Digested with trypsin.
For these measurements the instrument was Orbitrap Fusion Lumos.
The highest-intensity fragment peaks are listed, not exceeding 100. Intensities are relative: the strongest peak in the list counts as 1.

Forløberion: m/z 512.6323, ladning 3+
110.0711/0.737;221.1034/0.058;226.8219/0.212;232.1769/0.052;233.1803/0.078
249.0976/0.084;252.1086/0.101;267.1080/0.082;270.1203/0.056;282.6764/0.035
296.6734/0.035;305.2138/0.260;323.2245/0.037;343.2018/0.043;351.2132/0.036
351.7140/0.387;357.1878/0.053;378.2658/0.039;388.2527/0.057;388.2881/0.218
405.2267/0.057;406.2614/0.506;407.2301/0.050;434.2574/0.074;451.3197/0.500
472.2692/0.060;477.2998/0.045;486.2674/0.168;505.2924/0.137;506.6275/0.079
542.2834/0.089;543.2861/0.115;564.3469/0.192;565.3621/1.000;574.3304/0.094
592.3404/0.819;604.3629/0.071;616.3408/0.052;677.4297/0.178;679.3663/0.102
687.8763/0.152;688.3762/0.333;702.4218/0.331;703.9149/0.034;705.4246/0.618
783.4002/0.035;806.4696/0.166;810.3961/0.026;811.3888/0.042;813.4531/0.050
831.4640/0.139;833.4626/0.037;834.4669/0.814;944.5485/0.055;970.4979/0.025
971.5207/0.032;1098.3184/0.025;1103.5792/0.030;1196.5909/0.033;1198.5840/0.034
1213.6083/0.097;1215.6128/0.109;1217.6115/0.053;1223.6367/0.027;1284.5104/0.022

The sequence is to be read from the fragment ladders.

Precursor m/z 512.6323, charge 3+, neutral mass 1534.875 Da.

y ladder from the C-terminus, baseline water + proton = 19.018:
y1 451.3197: +432.3019 = K(+304.21)
y2 565.3621: +114.0424 = N
y3 702.4218: +137.0597 = H
y4 831.4640: +129.0422 = E
y5 944.5485: +113.0845 = L/I
Beyond the last y ion, up to the whole peptide (MH+): 591.33 = a gap that may be M + R, or T + W, after taking off the terminal +304.21 (this step gives no order)

b-ion ladder, read starting at the N-terminus, from a single proton (1.007):
b1 406.2614: +405.2541 = T with the terminal +304.21
b2 592.3404: +186.0790 = W
b3 705.4246: +113.0842 = L/I
b4 834.4669: +129.0423 = E
b5 971.5207: +137.0538 = H
Taking water and the last b ion from MH+ leaves 546.35 = a gap that may be K(+304.21) + N (this step gives no order)

The peptide in the match is [TMTpro]-TWLEHNK[TMTpro], at 1534.875 Da by calculation. The masses do not tell L from I, so that choice is not read from the ladders.

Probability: 0.99
Ion assignments: immonium H at 110.0711 | internal EH-H2O at 249.0976 | internal HN at 252.1086 | internal EH at 267.1080 | intact tag at 305.2138 | y3-NH3++ at 343.2018 | y3++ at 351.7140 | a1 at 378.2658 | b1 at 406.2614 | y4-H2O++ at 407.2301 | y1 at 451.3197 | b5++ at 486.2674 | prec-H2O+++ at 506.6275 | b6++ at 543.2861 | a2 at 564.3469 | y2 at 565.3621 | b2-H2O at 574.3304 | b2 at 592.3404 | a3 at 677.4297 | y3 at 702.4218 | b3 at 705.4246 | a4 at 806.4696 | y4-H2O at 813.4531 | y4 at 831.4640 | b4 at 834.4669 | y5 at 944.5485 | b5 at 971.5207